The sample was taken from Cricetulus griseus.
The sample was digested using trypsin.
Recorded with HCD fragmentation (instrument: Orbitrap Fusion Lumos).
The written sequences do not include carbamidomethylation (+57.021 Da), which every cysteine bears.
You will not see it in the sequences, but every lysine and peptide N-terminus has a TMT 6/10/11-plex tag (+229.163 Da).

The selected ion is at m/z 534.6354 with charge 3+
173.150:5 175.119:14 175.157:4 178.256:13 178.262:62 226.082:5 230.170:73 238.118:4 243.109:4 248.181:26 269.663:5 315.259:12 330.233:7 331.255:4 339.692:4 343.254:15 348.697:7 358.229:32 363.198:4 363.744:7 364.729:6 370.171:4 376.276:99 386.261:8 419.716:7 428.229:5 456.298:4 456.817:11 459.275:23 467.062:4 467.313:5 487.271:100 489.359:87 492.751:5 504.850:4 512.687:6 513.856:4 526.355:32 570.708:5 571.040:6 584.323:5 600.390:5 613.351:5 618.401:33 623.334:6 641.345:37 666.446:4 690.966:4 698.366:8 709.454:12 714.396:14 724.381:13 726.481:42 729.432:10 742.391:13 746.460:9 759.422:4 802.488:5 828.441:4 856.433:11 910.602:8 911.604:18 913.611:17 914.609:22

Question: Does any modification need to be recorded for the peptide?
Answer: Negative.

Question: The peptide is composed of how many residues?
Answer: 10 residues long.

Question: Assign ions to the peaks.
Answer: y1 at 376.276; y2 at 489.359; y3 at 618.401; y4 at 746.460; b1 at 358.229; b2 at 487.271; b3 at 584.323; b4 at 641.345; b5 at 742.391; b6 at 856.433; y3-H2O at 600.390; y4-NH3 at 729.432; y4-H2O(2+) at 364.729; b4-H2O at 623.334; b5-H2O at 724.381; a1 at 330.233; a2 at 459.275; a4 at 613.351; a5 at 714.396; a6 at 828.441; internal NQ at 243.109; internal PGTN at 370.171; cleaved tag at 230.170

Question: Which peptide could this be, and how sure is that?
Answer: QEPGTNQEIK
Reliability: 0.99

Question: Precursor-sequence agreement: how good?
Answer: Error in ppm: +1.1 (calculated m/z 534.6348).